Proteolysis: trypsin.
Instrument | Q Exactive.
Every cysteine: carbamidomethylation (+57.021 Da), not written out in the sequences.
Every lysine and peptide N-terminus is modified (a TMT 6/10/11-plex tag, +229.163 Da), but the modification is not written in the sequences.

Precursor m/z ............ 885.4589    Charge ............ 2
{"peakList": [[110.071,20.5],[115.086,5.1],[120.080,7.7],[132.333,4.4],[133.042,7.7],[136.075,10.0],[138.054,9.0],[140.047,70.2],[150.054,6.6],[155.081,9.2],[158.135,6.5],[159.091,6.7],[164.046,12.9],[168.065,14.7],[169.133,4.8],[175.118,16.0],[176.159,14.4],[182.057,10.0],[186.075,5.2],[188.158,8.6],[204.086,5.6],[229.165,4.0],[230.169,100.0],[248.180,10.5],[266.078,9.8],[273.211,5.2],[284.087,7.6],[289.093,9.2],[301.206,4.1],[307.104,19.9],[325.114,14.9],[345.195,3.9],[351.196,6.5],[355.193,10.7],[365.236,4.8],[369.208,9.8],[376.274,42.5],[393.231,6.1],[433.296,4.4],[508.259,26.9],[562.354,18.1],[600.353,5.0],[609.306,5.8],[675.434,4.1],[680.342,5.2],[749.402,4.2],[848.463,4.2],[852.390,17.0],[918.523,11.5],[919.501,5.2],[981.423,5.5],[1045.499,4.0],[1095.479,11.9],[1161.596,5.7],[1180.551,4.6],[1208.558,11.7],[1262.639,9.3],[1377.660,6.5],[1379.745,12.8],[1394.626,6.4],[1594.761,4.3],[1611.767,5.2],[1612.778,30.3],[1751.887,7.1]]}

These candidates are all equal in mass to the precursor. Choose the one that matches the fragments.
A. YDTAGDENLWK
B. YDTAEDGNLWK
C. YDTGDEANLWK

A - YDTAGDENLWK. Matched b and y fragment ions: 16 for A, 14 for B and 13 for C.

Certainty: 99%
Labelled peaks:
376.274	y1
562.354	y2
675.434	y3
918.523	y5
1161.596	y8
1262.639	y9
1377.660	y10
393.231	b1
508.259	b2
609.306	b3
680.342	b4
852.390	b6
981.423	b7
1095.479	b8
1208.558	b9
1394.626	b10
365.236	a1
136.075	imm(Y)
159.091	imm(W)
230.169	intact tag